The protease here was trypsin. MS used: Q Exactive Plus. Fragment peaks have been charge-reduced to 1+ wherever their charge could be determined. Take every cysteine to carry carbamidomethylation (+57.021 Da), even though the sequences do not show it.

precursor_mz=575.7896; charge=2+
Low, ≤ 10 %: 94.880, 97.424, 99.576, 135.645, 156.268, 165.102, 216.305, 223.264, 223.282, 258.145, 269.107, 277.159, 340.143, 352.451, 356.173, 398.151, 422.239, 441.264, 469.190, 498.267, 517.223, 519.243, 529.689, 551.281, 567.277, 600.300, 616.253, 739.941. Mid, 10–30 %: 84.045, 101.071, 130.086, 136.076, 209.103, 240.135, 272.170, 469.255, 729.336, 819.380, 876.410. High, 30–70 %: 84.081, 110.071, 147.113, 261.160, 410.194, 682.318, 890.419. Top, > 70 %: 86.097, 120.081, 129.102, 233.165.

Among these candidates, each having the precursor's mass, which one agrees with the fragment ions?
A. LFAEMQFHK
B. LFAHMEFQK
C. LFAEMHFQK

B, sequence LFAHMEFQK. The counts of b and y ions that match are 6 for A, 13 for B and 9 for C.

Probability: 99%
Marked peaks: immonium E-H2O at 84.045 | immonium K-NH3 at 84.081 | immonium L/I at 86.097 | immonium Q at 101.071 | immonium H at 110.071 | immonium F at 120.081 | y1-H2O at 129.102 | y1-NH3 at 130.086 | y1 at 147.113 | int AH at 209.103 | a2 at 233.165 | y2-NH3 at 258.145 | b2 at 261.160 | int HM at 269.107 | int AHM at 340.143 | int FAH at 356.173 | int HME at 398.151 | y6++ at 410.194 | y3 at 422.239 | b4 at 469.255 | y8++ at 519.243 | y4 at 551.281 | p-NH3++ at 567.277 | b5 at 600.300 | y5 at 682.318 | b6 at 729.336 | y6 at 819.380 | b7 at 876.410 | y7 at 890.419